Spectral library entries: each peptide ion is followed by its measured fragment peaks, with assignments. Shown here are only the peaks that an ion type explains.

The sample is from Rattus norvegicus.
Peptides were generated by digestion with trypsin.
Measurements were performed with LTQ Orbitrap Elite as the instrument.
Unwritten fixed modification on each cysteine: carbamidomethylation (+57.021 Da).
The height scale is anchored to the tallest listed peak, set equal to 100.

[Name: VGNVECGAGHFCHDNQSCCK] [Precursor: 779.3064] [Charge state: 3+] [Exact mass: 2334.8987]
ProductMz | Abundance | assignment
---: | ---: | ---:
110.072 | 10 | imm(H)
129.102 | 10 | a2
133.043 | 13 | imm(C(cam))
147.113 | 4 | y1
157.097 | 30 | b2
172.072 | 23 | int. GN
186.124 | 29 | int. NV-CO
201.124 | 6 | int. VE-CO
214.118 | 11 | int. NV
229.119 | 7 | int. VE
243.146 | 10 | a3
271.140 | 100 | b3
289.134 | 4 | y2-H2O
307.143 | 31 | y2
342.213 | 31 | a4
347.103 | 4 | int. ECG
370.208 | 11 | b4
400.184 | 7 | int. GNVE
467.171 | 15 | y3
554.207 | 27 | y4
604.722 | 8 | y9++
665.239 | 5 | y5-NH3
678.255 | 9 | y10++
746.779 | 15 | y11++
775.289 | 24 | y12++
796.306 | 21 | y6
802.299 | 5 | y13-NH3++
810.814 | 9 | y13++
811.314 | 10 | y13++ isotope
830.810 | 5 | y14-NH3++
839.320 | 51 | y14++
894.302 | 5 | y7-NH3
910.338 | 6 | y15-H2O++
910.822 | 20 | y15-NH3++
911.327 | 29 | y7
919.334 | 76 | y15++
974.853 | 34 | y16-H2O++
983.857 | 83 | y16++
1033.389 | 22 | y17++
1048.387 | 18 | y8
1090.429 | 8 | y18++
1110.418 | 7 | y19-NH3++
1118.925 | 39 | y19++
1208.417 | 22 | y9
1355.483 | 21 | y10
1492.535 | 5 | y11
1549.582 | 10 | y12
1677.644 | 6 | y14
//
Certainty: 0.99